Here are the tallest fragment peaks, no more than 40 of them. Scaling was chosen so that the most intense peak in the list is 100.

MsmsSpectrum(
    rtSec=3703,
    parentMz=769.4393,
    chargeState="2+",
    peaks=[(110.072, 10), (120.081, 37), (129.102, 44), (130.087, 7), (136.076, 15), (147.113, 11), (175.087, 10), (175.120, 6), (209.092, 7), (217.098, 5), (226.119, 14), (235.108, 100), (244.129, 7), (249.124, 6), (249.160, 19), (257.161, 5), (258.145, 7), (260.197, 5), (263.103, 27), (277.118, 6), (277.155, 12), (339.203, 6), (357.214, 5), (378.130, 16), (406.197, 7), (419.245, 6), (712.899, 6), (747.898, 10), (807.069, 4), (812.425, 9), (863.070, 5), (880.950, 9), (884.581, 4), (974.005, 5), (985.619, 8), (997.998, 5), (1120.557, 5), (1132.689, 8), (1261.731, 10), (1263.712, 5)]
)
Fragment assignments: 147.113 (y(1) +K); 985.619 (y(8)); 1132.689 (y(9) +F); 1261.731 (y(10) +E); 712.899 (y(11)²⁺ +Y); 277.155 (b(2) +IY); 406.197 (b(3) +E); 1263.712 (b(10)); 129.102 (y(1)-H2O); 130.087 (y(1)-NH3); 257.161 (y(2)-H2O); 258.145 (y(2)-NH3); 357.214 (y(3)-NH3); 249.160 (a(2)); 120.081 (immonium F); 136.076 (immonium Y)
Best hit: IYEFTLQRIVQK (near certain, 99%)
Modified residues: none
Theoretical neutral mass: 1536.8664 Da
Matched intensity: 42%
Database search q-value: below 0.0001
Protein's organism: Mus musculus
Precursor neutral mass: 1536.864 Da

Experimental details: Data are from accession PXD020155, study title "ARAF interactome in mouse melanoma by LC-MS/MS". Source species: Mus musculus. Sample details: strain: NRAS-mutated mouse melanoma cells; material: cultured melanoma cells; medium: HAM F-12 with 10% fetal bovine serum; extract: anti-ARAF immunoprecipitation, on-bead tryptic digest. Protease: trypsin. Which instrument and fragmentation? Q Exactive HF-X and HCD.